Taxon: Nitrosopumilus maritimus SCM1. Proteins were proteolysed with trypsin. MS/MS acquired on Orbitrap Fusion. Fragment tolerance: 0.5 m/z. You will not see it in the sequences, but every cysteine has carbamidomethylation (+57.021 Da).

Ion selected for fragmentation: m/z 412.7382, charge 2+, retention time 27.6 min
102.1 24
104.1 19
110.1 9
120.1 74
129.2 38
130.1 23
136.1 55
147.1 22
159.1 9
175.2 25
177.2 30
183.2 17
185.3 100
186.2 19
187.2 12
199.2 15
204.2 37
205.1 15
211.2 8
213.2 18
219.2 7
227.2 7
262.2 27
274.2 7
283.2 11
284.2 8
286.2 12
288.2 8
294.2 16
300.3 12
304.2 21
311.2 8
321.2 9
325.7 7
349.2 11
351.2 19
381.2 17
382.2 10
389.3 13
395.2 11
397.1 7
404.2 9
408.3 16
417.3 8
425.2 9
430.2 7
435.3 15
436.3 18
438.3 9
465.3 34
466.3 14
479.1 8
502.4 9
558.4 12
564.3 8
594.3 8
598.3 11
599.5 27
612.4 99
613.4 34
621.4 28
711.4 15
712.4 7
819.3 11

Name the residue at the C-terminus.
Lysine (K).

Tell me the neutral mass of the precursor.
A neutral mass of 823.462 Da follows from (m/z − 1.00728) × 2.

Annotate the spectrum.
120.1 immonium F, 129.2 y1-H2O, 147.1 y1, 185.3 a2, 204.2 y2, 213.2 b2, 351.2 y3, 408.3 y4, 417.3 b4, 465.3 y5, 466.3 y5 13C, 594.3 y6-H2O, 612.4 y6, 613.4 y6 13C, 621.4 b6, 711.4 y7, 712.4 y7 13C

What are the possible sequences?
LVFGGFGK - secure, 99%

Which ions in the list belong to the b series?
b2, b4 and b6.

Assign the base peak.
The signal at m/z 185.3 is annotated a2: the first 2 residues (LV), charge 1+, minus CO.

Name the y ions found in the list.
y1, y2, y3, y4, y5, y6 and y7.